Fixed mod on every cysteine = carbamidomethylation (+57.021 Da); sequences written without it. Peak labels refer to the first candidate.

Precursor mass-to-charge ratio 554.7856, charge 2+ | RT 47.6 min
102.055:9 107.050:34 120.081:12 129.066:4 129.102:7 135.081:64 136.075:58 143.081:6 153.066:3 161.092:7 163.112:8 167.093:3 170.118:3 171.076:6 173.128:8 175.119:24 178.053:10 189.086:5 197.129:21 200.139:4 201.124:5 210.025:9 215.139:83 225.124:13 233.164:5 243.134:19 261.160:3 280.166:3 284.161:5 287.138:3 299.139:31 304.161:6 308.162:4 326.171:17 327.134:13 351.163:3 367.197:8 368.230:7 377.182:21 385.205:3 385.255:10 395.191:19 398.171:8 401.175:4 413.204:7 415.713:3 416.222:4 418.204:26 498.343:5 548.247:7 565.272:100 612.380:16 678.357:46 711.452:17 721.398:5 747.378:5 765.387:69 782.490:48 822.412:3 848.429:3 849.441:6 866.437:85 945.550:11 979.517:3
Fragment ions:
y1 +R	175.119
y2 +E	304.161
y3 +N	418.204
y4 +F	565.272
y5 +L	678.357
y6 +S	765.387
y7 +T	866.437
y8 +L	979.517
b2 +EL	243.134
y2-NH3	287.138
y3-NH3	401.175
y4-NH3	548.247
y6-H2O	747.378
y7-H2O	848.429
b2-H2O	225.124
b3-H2O	326.171
b4-H2O	413.204
a1	102.055
a2	215.139
internal-TS-CO	161.092
internal-TS-H2O	171.076
internal-SL-CO	173.128
internal-TS	189.086
internal-SL	201.124
internal-LF-CO	233.164
internal-LF	261.160
F immonium	120.081
Sequence: ELTSLFNER
How sure: 99%
PTMs: none
Monoisotopic mass: 1107.5560 Da
Mass error: +0.5 ppm
Intensity explained: 54%
Bond coverage: 8 of 8

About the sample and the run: The enzyme used for digestion was trypsin. Mass spectrometer Q Exactive, fragmentation HCD.